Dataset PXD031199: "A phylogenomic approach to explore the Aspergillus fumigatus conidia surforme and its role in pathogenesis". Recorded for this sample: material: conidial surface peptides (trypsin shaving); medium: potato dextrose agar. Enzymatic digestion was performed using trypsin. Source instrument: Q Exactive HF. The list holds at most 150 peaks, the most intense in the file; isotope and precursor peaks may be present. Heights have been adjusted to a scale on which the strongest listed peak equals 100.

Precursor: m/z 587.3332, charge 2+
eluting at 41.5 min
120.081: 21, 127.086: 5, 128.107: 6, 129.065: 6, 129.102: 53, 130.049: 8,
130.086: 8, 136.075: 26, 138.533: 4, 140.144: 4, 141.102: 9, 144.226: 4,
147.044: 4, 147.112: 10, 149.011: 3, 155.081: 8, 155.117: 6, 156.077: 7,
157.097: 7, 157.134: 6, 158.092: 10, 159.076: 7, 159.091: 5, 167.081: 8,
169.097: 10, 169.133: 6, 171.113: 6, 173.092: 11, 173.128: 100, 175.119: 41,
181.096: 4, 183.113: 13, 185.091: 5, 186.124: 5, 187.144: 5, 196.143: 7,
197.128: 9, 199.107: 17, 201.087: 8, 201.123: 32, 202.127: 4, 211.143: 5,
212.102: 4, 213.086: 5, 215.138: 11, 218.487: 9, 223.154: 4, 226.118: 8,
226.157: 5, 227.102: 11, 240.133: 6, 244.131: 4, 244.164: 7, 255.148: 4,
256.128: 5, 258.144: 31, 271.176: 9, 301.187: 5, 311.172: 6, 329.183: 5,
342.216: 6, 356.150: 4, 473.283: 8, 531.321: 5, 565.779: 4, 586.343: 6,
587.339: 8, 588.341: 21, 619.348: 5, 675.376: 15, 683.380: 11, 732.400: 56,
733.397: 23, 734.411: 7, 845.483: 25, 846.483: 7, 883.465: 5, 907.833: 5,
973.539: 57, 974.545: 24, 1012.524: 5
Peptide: TVGALGSGTAALR, 99%
Modified residues: none
Formula: C49H88N16O17
Precursor mass error: +0.4 ppm
Explained intensity: 61%
Bonds covered: 7 of 12
Neutral mass: 1172.652 Da
Stretches of unproven order: T1-V2, S7-G8, T9-L12
Peaks accounted for: int GA (129.065), int VG-CO (129.102), int TA-H2O (155.081), int VG (157.097), y1-NH3 (158.092), int GT (159.076), int LG (171.113), int TA (173.092), a2 (173.128), y1 (175.119), b2-H2O (183.113), b2 (201.123), b2 isotope (202.127), int TAA-H2O (226.118), b3-H2O (240.133), int TAA (244.131), b3 (258.144), y2-NH3 (271.176), a4 (301.187), b4-H2O (311.172), b4 (329.183), y3-NH3 (342.216), y5 (531.321), y7 (675.376), y8 (732.400), y8 isotope (733.397), y9 (845.483), y9 isotope (846.483), y11 (973.539), y11 isotope (974.545)